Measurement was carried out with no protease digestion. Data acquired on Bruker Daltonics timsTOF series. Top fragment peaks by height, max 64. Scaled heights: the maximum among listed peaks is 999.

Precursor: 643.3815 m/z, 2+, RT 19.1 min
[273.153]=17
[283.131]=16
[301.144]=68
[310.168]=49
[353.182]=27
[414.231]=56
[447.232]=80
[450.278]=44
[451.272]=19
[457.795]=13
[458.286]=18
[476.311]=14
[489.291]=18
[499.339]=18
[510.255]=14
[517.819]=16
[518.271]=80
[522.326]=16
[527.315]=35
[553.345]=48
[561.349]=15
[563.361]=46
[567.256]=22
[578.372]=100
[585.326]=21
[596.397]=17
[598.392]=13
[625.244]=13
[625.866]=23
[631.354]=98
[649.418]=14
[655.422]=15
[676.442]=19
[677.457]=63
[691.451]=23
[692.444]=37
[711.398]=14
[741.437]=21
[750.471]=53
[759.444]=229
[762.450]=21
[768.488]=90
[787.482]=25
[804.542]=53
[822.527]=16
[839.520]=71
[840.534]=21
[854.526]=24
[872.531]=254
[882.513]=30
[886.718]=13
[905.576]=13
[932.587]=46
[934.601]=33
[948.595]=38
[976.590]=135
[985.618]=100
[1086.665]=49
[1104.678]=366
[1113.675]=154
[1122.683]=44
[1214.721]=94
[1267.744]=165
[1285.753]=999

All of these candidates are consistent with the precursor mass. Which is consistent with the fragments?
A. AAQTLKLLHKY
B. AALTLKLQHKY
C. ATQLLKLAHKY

Candidate C: ATQLLKLAHKY. Ion types: b and y; matched: 7 for A, 7 for B and 17 for C.

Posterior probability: 0.99
Ions assigned: a3 273.153 | b3 301.144 | y2 310.168 | b4 414.231 | y3 447.232 | internal KLAH 450.278 | y4 518.271 | b5 527.315 | y5 631.354 | b6 655.422 | b7-18 750.471 | y6 759.444 | b7 768.488 | b8 839.520 | b8 M+1 840.534 | y7 872.531 | a9 948.595 | b9 976.590 | y8 985.618 | b10-18 1086.665 | b10 1104.678 | y9 1113.675 | y10 1214.721 | precursor 1285.753